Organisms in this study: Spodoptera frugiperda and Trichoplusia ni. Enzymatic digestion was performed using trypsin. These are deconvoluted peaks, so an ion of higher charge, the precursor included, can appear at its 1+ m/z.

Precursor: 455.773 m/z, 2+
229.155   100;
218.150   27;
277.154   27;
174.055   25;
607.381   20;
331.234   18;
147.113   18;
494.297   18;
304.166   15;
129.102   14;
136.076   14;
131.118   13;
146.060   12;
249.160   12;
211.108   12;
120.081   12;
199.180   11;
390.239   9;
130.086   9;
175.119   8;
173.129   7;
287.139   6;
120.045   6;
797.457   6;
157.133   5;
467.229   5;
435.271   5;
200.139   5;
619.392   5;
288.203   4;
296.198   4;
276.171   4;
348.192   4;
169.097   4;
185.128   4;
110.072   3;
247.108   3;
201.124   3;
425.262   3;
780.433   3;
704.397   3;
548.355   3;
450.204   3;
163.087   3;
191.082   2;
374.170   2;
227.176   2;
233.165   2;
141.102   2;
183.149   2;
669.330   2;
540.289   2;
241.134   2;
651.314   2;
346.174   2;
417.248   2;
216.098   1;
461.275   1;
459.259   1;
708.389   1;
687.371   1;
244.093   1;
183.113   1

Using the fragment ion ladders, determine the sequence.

Since the precursor at m/z 455.773 has charge 2+, its neutral mass is 909.531 Da.

y ladder (C-terminus first), start = water + proton (19.018):
y1 147.113: +128.095 = K
y2 218.150: +71.037 = A
y3 331.234: +113.084 = L/I
y4 494.297: +163.063 = Y
y5 607.381: +113.084 = L/I
y6 797.457: +190.076 = W(+3.99)
Taking the last y ion from MH+ leaves 113.08 = L/I

b series, read from the N-terminus, beginning at a proton (1.007):
b2 304.166: +303.159 = a mass that would fit F + R
b3 417.248: +113.082 = L/I

LW(kyn)IYLAK, calculated mass 909.532 Da, is the peptide that was matched. The masses do not tell L from I, so that choice is not read from the ladders.

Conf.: strong, 90%
Fragment annotation: y2 = 218.15, y5 = 607.38, y3 = 331.23, y1 = 147.11, y4 = 494.30, b2 = 304.17, y1-H2O = 129.10, immonium Y = 136.08, int(IYL) = 390.24, y1-NH3 = 130.09, y6 = 797.46, int(W(kyn)IY) = 467.23, y2-H2O = 200.14, a2 = 276.17, int(YLA) = 348.19, y2-NH3 = 201.12, y6-NH3 = 780.43, b3 = 417.25, int(IYLA) = 461.28